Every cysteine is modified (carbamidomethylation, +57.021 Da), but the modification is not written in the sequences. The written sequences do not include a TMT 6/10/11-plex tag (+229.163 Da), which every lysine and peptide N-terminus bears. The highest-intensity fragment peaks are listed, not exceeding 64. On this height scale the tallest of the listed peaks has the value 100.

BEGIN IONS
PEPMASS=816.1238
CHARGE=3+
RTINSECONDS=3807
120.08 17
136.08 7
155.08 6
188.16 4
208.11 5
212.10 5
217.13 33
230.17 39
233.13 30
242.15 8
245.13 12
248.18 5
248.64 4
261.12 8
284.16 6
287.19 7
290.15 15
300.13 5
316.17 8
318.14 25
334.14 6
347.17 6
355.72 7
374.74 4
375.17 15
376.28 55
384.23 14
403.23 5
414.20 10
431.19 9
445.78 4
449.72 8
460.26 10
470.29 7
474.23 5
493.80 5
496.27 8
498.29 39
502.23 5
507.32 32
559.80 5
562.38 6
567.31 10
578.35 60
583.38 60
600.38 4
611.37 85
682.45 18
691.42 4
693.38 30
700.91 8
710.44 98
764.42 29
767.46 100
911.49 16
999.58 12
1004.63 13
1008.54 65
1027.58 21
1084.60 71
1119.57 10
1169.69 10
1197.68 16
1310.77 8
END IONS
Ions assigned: imm. F = 120.08 | imm. Y = 136.08 | int(GP) = 155.08 | int(PN) = 212.10 | int(PF-CO) = 217.13 | tag ion = 230.17 | int(PY-CO) = 233.13 | int(LQ) = 242.15 | int(PF) = 245.13 | int(PY) = 261.12 | b1 = 287.19 | int(PFA) = 316.17 | int(GPY) = 318.14 | int(FAD) = 334.14 | int(GPYG) = 375.17 | y1 = 376.28 | int(PFAD) = 431.19 | a3 = 470.29 | b3 = 498.29 | int(PFADA) = 502.23 | y2 = 507.32 | y8-H2O++ = 559.80 | y3 = 578.35 | a4 = 583.38 | b4 = 611.37 | a5 = 682.45 | y4 = 693.38 | b5 = 710.44 | y5 = 764.42 | b6 = 767.46 | y6 = 911.49 | a8 = 999.58 | y7 = 1008.54 | b8 = 1027.58 | b9 = 1084.60 | y8-NH3 = 1119.57 | a10 = 1169.69 | b10 = 1197.68 | b11 = 1310.77
Assignment: GPNIVGPYGILQPFADAMK
Match confidence: secure, 99%
Mass error: -0.0 ppm
Share of listed intensity explained: 86%
Cleavages seen: 16 of 18
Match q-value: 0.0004
Neutral mass: 2445.350 Da

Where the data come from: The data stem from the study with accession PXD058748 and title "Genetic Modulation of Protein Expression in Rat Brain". This one is from Rattus norvegicus. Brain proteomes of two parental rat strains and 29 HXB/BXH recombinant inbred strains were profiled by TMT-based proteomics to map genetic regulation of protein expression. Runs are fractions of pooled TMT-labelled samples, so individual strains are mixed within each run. Recorded for this sample: material: whole brain. Proteins were proteolysed with trypsin. How were the spectra acquired? On Orbitrap Fusion, using HCD.